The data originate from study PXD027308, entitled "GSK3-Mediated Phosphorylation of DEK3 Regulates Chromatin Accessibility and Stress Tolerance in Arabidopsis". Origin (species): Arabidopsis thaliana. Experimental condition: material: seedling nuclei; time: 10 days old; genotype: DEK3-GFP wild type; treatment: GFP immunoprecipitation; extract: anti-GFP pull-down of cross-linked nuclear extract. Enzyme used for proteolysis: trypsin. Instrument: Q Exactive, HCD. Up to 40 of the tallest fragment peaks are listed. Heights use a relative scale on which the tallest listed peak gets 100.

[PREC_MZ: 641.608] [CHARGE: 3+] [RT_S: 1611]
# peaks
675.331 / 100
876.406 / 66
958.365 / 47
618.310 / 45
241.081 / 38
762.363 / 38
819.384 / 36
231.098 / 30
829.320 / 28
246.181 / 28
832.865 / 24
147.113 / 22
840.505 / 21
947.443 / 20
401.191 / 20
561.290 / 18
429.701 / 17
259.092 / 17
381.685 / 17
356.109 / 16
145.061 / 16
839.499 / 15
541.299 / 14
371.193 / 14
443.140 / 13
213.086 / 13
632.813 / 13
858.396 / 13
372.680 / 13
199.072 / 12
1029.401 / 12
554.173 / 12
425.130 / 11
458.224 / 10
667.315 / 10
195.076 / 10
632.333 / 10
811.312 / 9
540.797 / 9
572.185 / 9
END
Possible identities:
  EEDSEKEEAGGSGGGEEVK (99%)
Mods: none
Elemental formula: C75H119N21O38
Theoretical neutral mass: 1921.8025 Da
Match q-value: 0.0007
Observed mass: 1921.802 Da
Residues the ladder does not order: D3-E5, K6-E8, G15-E17
Peak identities:
mz,ion
147.113,y1 +K
246.181,y2 +V
561.290,y5 +GEE
618.310,y6 +G
675.331,y7 +G
762.363,y8 +S
381.685,y8++
819.384,y9 +G
876.406,y10 +G
947.443,y11 +A
667.315,y14++ +KEE
832.865,y17++ +DSE
259.092,b2 +EE
372.680,y8-H2O++
401.191,y9-H2O++
858.396,y10-H2O
429.701,y10-H2O++
241.081,b2-H2O
356.109,b3-H2O
443.140,b4-H2O
572.185,b5-H2O
829.320,b7-H2O
958.365,b8-H2O
1029.401,b9-H2O
231.098,a2
145.061,int. GS
458.224,int. KEEA